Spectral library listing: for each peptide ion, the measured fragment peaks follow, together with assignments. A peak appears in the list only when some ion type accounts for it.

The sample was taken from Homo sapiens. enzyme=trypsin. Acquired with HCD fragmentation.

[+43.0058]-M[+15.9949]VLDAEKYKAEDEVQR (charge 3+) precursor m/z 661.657
101.071 30 Q immonium
102.055 22 E immonium
104.053 20 M immonium
136.076 37 Y immonium
175.119 51 y1
286.149 9 y2-17
402.244 26 y3
492.242 7 int(AEKY)
531.292 39 y4
646.310 16 y5
733.362 8 y12^2+
775.352 39 y6
846.395 100 b7
974.474 42 y8
1137.540 28 b9
Match confidence: high, 99%

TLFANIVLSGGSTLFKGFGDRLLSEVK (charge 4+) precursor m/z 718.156
120.082 26 F immonium
129.103 9 y1-18
130.087 2 y1-17
147.114 4 y1
185.166 18 int(IV-28)
186.088 10 int(AN)
187.145 100 a2
191.119 11 int(FA-28)
200.140 17 int(NI-28)
213.161 11 int(IV)
215.140 39 b2
219.114 13 int(FA)
228.135 12 int(NI)
246.182 14 y2
261.162 2 int(LF)
299.174 14 int(ANI)
327.204 9 int(NIV)
333.157 27 int(FAN)
344.195 2 b3-18
362.208 14 b3
398.244 4 int(ANIV)
422.770 3 y7^2+
446.242 10 int(LFAN)
530.267 4 b5-17
547.288 2 b5
618.677 3 y17^3+
637.686 14 y18^3+
643.356 5 b6-17
666.694 17 y19^3+
674.887 4 y12^2+
704.391 15 y20^3+
704.722 30 y20^3+ M+1
737.413 4 y21^3+
737.745 10 y21^3+ M+1
748.416 10 y13^2+
813.105 3 y23^3+
844.524 12 y7
855.482 5 y15^2+
927.510 8 b18^2+
928.015 14 b18^2+ M+1
956.025 35 b19^2+
991.037 9 y19-17^2+
999.542 92 y19^2+
1047.075 8 y20-18^2+
1047.580 15 y20-17^2+
1056.087 67 y20^2+
1096.611 3 y21-18^2+
1097.109 8 y21-17^2+
1105.620 48 y21^2+
1153.624 3 y22-17^2+
1162.149 4 y22^2+
1220.673 13 y11
1495.825 4 y13
Match confidence: high, 99%